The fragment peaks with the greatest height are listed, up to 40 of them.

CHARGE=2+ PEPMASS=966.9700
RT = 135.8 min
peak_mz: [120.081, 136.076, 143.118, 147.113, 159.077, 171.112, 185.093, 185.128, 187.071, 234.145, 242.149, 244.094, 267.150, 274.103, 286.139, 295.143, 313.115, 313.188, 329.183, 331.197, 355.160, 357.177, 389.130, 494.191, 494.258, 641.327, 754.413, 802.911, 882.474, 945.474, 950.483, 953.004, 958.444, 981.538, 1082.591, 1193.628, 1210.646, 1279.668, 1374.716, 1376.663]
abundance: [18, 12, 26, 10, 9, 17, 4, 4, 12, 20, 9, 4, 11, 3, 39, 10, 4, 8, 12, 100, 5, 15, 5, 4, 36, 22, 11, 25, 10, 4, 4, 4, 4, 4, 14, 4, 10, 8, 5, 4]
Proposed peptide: GIDASDYQTVQIFYPSK via the M+1 peak (very likely)
Modifications: none
Explained intensity: 82%
Protein match: Prolyl endopeptidase (PREP, P48147)
Species: Homo sapiens
Precursor neutral mass: 1931.925 Da (M+1 peak)
Order taken from the database: G1-I2, S5-Y7
Marked peaks:
m/z 147.11: y1
m/z 234.15: y2
m/z 331.20: y3
m/z 494.26: y4
m/z 641.33: y5
m/z 754.41: y6
m/z 882.47: y7
m/z 981.54: y8
m/z 1082.59: y9
m/z 1210.65: y10
m/z 171.11: b2
m/z 286.14: b3
m/z 357.18: b4
m/z 313.19: y3-H2O
m/z 1193.63: y10-NH3
m/z 143.12: a2
m/z 329.18: a4
m/z 159.08: internal AS
m/z 185.09: internal PS
m/z 187.07: internal DA
m/z 242.15: internal QI
m/z 274.10: internal DAS
m/z 389.13: internal DASD
m/z 494.19: internal SDYQ
m/z 120.08: immonium F
m/z 136.08: immonium Y

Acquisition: Biological source: Homo sapiens. Recorded for this sample: material: prostate tissue, FFPE radical prostatectomy; method: Super-SILAC spike-in standard, Q Exactive; extract: whole cell protein extract, FASP digest, SAX fractionation. The protein sample was treated with trypsin for digestion. How were the ions fragmented? By HCD.